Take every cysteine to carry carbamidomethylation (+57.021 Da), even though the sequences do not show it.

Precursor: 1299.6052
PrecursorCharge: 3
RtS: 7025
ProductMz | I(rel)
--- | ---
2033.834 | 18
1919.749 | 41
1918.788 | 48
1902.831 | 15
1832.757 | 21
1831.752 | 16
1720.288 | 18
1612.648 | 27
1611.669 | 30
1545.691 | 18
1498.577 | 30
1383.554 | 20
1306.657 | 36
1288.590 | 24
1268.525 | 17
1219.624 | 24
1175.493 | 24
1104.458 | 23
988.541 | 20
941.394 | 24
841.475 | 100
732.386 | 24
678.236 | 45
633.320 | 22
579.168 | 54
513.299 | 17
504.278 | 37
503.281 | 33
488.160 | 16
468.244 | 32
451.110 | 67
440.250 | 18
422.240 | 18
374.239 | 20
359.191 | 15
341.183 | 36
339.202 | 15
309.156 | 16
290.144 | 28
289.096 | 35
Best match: GTISVGVDATDLFDRYDEEYEDVSGSSFPQIEINK with an M+1 precursor
Estimated confidence: toss-up
Competing matches: none in contention
Fragment ions: y3 +INK at 374.239, y4 +E at 503.281, y7 +PQI at 841.475, y8 +F at 988.541, y11 +GSS at 1219.624, y12 +S at 1306.657, b4 at 359.191, b4-H2O at 341.183, b5-H2O at 440.250, int PQI at 339.202, int PQIE at 468.244

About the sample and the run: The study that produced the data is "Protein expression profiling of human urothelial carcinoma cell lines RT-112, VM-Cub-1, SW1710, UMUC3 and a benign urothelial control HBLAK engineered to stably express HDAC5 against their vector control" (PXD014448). Species of origin: Homo sapiens. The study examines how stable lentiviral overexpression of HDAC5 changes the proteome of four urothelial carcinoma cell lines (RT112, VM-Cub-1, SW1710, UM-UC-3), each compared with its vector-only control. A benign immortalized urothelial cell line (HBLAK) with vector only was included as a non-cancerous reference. Conditions of this sample: strain: VM-CUB-1; material: cultured cells; genotype: empty vector control; health: urothelial carcinoma; medium: DMEM GlutaMAX with 10% fetal calf serum. Cleaved with trypsin. How were the spectra acquired? On Q Exactive, using HCD.